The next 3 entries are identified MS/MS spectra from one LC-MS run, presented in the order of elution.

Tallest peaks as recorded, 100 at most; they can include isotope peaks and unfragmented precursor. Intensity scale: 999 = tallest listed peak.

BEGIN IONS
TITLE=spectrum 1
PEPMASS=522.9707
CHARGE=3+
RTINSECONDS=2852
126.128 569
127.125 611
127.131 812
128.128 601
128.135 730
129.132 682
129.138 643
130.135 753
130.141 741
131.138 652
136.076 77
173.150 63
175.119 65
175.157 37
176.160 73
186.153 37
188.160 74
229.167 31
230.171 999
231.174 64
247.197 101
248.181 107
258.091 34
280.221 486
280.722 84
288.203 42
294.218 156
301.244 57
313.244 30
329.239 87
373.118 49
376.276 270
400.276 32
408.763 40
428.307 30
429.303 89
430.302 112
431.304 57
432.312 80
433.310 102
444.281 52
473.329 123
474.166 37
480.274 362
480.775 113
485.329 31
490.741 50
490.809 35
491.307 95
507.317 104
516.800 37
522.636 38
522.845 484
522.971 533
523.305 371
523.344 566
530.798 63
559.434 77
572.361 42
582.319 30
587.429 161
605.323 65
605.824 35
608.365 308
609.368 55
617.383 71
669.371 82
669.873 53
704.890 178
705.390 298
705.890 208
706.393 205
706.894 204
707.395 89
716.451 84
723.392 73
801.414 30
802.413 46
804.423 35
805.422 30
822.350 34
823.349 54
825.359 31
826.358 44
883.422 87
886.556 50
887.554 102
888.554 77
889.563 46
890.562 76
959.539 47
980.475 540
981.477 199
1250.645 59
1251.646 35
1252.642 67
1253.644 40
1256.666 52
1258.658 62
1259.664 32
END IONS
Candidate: [TMT6plex]-K[TMT6plex]PC[Carbamidomethyl]DTMK[TMT6plex]
Match probability: 0.99
PTMs: a TMT 6/10/11-plex tag on the N-terminus, a TMT 6/10/11-plex tag on K1, carbamidomethylation on C3 and a TMT 6/10/11-plex tag on K7; Chemical formula: C59[13C]12H122N13[15N]3O18S2; Theoretical neutral mass: 1565.8878 Da; Error: +1.6 ppm; Order not shown by the fragments: none
Fragment matches: 126.13: reporter | 127.13: reporter | 127.13: reporter | 128.13: reporter | 128.14: reporter | 129.13: reporter | 129.14: reporter | 130.14: reporter | 130.14: reporter | 131.14: reporter | 230.17: tag ion | 231.17: tag ion M+1 | 294.22: b1 2+ | 373.12: int PC[Carbamidomethyl]D | 376.28: y1 | 474.17: int PC[Carbamidomethyl]DT | 480.27: b4 2+ | 480.78: b4 2+ M+1 | 490.74: y6 2+ | 507.32: y2 | 522.97: parent 3+ | 523.31: parent 3+ M+1 | 530.80: b5 2+ | 559.43: a1 | 587.43: b1 | 608.37: y3 | 609.37: y3 M+1 | 723.39: y4 | 883.42: y5 | 959.54: b4 | 980.48: y6 | 981.48: y6 M+1

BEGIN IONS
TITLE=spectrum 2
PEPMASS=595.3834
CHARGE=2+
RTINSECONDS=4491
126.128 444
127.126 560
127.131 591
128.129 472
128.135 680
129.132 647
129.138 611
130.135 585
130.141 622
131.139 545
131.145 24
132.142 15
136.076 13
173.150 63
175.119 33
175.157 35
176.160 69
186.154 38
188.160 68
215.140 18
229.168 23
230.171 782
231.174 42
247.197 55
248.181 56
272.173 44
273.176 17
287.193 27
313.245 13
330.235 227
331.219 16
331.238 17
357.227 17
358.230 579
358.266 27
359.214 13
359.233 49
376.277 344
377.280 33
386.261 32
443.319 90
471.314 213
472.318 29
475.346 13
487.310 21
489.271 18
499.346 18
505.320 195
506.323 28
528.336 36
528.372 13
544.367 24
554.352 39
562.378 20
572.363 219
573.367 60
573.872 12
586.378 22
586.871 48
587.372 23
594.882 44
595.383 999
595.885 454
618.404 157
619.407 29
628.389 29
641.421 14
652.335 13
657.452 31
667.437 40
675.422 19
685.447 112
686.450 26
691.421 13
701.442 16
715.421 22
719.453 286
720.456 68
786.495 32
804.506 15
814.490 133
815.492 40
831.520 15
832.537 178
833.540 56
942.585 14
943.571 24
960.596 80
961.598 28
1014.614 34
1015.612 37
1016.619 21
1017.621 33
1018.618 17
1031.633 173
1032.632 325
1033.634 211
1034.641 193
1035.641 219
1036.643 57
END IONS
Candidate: [TMT6plex]-GVLESVK[TMT6plex]
Match probability: 0.90
PTMs: a TMT 6/10/11-plex tag on the N-terminus and a TMT 6/10/11-plex tag on K7; Chemical formula: C48[13C]8H98N10[15N]2O15; Theoretical neutral mass: 1188.7484 Da; Error: +3.3 ppm; Protein's organism: Mus musculus; Order not shown by the fragments: none
Fragment matches: 126.13: reporter | 127.13: reporter | 127.13: reporter | 128.13: reporter | 128.14: reporter | 129.13: reporter | 129.14: reporter | 130.14: reporter | 130.14: reporter | 131.14: reporter | 131.15: reporter | 132.14: reporter M+1 | 230.17: tag ion | 231.17: tag ion M+1 | 287.19: b1 | 358.27: a2 | 376.28: y1 | 377.28: y1 M+1 | 386.26: b2 | 475.35: y2 | 499.35: b3 | 544.37: y3-H2O | 562.38: y3 | 586.38: parent-H2O 2+ | 586.87: parent-NH3 2+ | 587.37: parent-NH3 2+ M+1 | 595.38: parent 2+ | 595.89: parent 2+ M+1 | 628.39: b4 | 691.42: y4 | 715.42: b5 | 786.50: y5-H2O | 804.51: y5 | 814.49: b6 | 815.49: b6 M+1

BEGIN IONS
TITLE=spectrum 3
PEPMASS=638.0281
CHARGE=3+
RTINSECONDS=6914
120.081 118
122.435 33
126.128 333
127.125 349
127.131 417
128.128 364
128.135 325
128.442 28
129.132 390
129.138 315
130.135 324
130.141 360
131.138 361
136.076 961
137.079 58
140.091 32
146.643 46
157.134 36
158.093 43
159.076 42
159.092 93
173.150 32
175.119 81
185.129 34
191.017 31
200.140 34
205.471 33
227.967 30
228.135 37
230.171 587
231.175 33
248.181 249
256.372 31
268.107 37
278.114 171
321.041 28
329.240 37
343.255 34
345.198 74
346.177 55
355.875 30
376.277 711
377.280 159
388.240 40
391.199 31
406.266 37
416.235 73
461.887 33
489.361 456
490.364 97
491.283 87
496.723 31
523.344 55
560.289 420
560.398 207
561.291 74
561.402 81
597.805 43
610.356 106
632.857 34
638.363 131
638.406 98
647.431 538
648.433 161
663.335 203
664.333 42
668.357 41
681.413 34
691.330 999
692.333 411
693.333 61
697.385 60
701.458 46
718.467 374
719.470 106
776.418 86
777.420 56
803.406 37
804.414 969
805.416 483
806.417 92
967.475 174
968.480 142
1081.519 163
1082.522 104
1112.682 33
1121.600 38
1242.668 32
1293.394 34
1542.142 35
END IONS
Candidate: [TMT6plex]-DASGMLYNLASAIK[TMT6plex]
Match probability: 0.99
PTMs: a TMT 6/10/11-plex tag on the N-terminus and a TMT 6/10/11-plex tag on K14; Chemical formula: C79[13C]8H144N18[15N]2O25S; Theoretical neutral mass: 1911.0541 Da; Error: +4.4 ppm; Protein's organism: Mus musculus; Order not shown by the fragments: S3-G4
Fragment matches: 126.13: reporter | 127.13: reporter | 127.13: reporter | 128.13: reporter | 128.14: reporter | 129.13: reporter | 129.14: reporter | 130.14: reporter | 130.14: reporter | 131.14: reporter | 136.08: Imm-Y | 137.08: Imm-Y M+1 | 157.13: int LA-CO | 159.08: int AS | 185.13: int LA | 200.14: int NL-CO | 228.14: int NL | 230.17: tag ion | 231.18: tag ion M+1 | 278.11: int YN | 345.20: b1 | 376.28: y1 | 377.28: y1 M+1 | 388.24: a2 | 391.20: int LYN | 416.24: b2 | 489.36: y2 | 490.36: y2 M+1 | 560.29: b4 | 560.40: y3 | 561.29: b4 M+1 | 561.40: y3 M+1 | 647.43: y4 | 648.43: y4 M+1 | 663.34: a5 | 664.33: a5 M+1 | 691.33: b5 | 692.33: b5 M+1 | 693.33: b5 M+2 | 718.47: y5 | 719.47: y5 M+1 | 776.42: a6 | 777.42: a6 M+1 | 804.41: b6 | 805.42: b6 M+1 | 806.42: b6 M+2 | 967.48: b7 | 968.48: b7 M+1 | 1081.52: b8 | 1082.52: b8 M+1

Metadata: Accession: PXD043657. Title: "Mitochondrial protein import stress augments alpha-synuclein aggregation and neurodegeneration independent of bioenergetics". Derived from Mus musculus. Triton X-100 insoluble spinal cord fraction, EasyPep trypsin/Lys-C digestion, TMT labelling, pooled, high-pH reversed-phase fractionation into 8 fractions, 135 min nanoLC gradient, Orbitrap Fusion Lumos, MS2 at 50k resolution. The sample: material: spinal cord, Triton X-100 insoluble fraction; extract: 0.5% Triton X-100 insoluble fraction. Proteolytic enzyme: trypsin. The mass spectrometer used for acquisition was Orbitrap Fusion Lumos.